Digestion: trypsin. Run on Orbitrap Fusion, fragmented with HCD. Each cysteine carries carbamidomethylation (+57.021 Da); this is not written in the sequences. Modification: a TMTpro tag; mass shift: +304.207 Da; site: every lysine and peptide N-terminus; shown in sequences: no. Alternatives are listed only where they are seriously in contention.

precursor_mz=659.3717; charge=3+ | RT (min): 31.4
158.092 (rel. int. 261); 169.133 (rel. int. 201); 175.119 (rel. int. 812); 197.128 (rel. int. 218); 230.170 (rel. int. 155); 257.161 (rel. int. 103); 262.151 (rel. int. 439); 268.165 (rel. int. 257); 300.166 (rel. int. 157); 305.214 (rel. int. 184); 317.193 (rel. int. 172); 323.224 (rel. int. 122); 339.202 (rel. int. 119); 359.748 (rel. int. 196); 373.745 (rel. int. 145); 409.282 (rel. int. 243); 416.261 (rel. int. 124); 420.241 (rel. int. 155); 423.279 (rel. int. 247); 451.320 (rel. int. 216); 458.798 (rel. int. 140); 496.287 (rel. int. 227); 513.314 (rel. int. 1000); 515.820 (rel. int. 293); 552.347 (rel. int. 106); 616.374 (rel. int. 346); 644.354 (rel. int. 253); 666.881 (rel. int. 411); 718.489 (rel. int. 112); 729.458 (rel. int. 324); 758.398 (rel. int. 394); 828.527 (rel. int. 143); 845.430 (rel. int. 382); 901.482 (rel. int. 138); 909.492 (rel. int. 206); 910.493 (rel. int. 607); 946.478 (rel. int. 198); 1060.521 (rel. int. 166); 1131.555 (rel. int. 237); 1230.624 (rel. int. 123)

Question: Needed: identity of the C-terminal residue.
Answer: Arginine (R)

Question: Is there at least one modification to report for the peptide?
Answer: No reportable modification.

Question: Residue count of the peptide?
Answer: Residue count: 16.

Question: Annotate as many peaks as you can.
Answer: 513.314 [y5] | 175.119 [y1] | 666.881 [b10(2+)] | 758.398 [y7] | 845.430 [y8] | 616.374 [b3-NH3] | 729.458 [b4-NH3] | 515.820 [b7(2+)] | 158.092 [y1-NH3] | 268.165 [int. PVA] | 644.354 [y6] | 423.279 [b5(2+)] | 1131.555 [y11] | 496.287 [y5-NH3] | 197.128 [int. PV] | 169.133 [int. PV-CO] | 946.478 [y9] | 305.214 [cleaved tag] | 317.193 [y3] | 1060.521 [y10] | 300.166 [y3-NH3] | 373.745 [b4(2+)] | 828.527 [b5-NH3] | 458.798 [b6(2+)] | 416.261 [y4] | 1230.624 [y12] | 339.202 [int. PVAA] | 257.161 [y5(2+)]

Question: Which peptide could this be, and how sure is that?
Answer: RTALVANTSNMPVAAR
Confidence in the match: firm, 99%

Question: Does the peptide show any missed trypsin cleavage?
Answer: 1 missed: after R1.

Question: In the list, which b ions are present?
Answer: b4, b5, b6, b7 and b10.

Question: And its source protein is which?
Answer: V-type proton ATPase catalytic subunit A (Atp6v1a, A0A1W2Q641), residues 354 to 369.

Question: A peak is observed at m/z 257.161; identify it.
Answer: The m/z 257.161 peak is y5(2+), meaning the last 5 residues (PVAAR), charge 2+.